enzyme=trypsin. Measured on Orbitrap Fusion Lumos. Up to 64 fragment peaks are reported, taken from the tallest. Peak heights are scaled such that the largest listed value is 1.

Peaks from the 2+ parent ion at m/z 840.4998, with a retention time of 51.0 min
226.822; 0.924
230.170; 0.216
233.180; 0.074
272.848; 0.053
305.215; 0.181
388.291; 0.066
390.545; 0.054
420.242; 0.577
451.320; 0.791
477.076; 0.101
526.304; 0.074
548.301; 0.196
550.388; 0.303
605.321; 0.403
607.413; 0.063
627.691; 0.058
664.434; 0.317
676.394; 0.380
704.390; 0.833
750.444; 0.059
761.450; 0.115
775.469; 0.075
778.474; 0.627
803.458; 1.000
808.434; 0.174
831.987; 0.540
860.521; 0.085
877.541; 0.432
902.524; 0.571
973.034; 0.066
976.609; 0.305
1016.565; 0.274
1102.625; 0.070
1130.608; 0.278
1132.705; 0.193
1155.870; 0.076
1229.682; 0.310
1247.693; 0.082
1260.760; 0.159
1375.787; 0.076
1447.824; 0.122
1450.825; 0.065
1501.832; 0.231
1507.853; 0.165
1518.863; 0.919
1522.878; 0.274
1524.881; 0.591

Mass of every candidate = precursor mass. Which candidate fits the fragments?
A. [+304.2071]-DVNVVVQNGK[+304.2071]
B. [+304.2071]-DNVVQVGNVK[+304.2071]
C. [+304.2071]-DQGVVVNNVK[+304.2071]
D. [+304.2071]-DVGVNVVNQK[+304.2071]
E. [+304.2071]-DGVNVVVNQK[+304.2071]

C fits best.

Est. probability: 0.99
Assignments:
305.215 cleaved tag
420.242 b1
451.320 y1
548.301 b2
550.388 y2
605.321 b3
664.434 y3
676.394 a4
704.390 b4
761.450 y4-NH3
775.469 a5
778.474 y4
803.458 b5
831.987 parent-NH3²⁺
860.521 y5-NH3
877.541 y5
902.524 b6
976.609 y6
1016.565 b7
1130.608 b8
1132.705 y8
1229.682 b9
1260.760 y9